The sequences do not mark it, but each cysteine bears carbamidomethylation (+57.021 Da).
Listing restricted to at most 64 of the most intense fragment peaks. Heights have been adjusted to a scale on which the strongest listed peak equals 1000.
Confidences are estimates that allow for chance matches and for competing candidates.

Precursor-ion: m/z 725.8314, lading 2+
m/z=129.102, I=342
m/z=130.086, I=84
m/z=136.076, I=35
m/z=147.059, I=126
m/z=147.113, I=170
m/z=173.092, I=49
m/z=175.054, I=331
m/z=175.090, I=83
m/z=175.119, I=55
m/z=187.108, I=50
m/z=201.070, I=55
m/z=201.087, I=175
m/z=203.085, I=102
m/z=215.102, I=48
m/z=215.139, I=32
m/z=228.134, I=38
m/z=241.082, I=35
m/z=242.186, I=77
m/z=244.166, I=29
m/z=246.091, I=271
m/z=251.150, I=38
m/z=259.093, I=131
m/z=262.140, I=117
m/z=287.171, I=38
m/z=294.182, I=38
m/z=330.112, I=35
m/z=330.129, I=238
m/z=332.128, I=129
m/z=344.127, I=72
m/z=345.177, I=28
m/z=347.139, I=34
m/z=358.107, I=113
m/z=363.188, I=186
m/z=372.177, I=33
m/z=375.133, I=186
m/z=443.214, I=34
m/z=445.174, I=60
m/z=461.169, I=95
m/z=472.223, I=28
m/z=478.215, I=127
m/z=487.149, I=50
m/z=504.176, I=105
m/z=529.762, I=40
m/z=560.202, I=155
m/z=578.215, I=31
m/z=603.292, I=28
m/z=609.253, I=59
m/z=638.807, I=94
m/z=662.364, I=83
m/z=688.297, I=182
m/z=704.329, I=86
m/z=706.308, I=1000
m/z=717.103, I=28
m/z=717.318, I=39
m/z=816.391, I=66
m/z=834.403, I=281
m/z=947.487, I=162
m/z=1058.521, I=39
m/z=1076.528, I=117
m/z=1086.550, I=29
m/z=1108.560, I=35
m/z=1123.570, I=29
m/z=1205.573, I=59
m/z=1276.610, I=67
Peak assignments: 129.10 y1-H2O; 130.09 y1-NH3; 147.06 a1; 147.11 y1; 173.09 int. AE-CO; 175.05 b1; 201.09 int. AE; 241.08 int. EE-H2O; 242.19 int. LK; 246.09 b2; 259.09 int. EE; 262.14 y2; 330.13 int. AEE; 344.13 int. PMD; 345.18 y3-H2O; 347.14 a3; 363.19 y3; 372.18 int. EEL; 375.13 b3; 443.21 int. AEEL; 445.17 int. PMDT; 472.22 int. KPMD; 478.22 y4; 504.18 b4; 529.76 y9-H2O^2; 560.20 int. PMDTD; 603.29 y10^2; 609.25 y5; 638.81 y11^2; 688.30 y6-H2O; 706.31 y6; 717.32 prec-NH3^2; 816.39 y7-H2O; 834.40 y7; 947.49 y8; 1058.52 y9-H2O; 1076.53 y9; 1205.57 y10; 1276.61 y11
ID: [Carbamyl]-MAEELKPMDTDK
Confidence: firm
PTMs: carbamylation on the N-terminus
Backbone bonds with an ion: 11 of 11
Organism: Homo sapiens

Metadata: Sampled organism(s): Homo sapiens. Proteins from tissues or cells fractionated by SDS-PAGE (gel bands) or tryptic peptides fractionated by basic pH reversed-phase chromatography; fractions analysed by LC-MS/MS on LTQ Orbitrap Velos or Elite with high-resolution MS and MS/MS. Sample details: clinical group: histologically normal; time: adult; material: CD4+ T cells; extract: basic reversed-phase peptide fractionation; method: basic reversed-phase fractionation, LTQ Orbitrap Elite; fraction: 24. Peptides were produced with trypsin as the protease. Fragmentation type: HCD.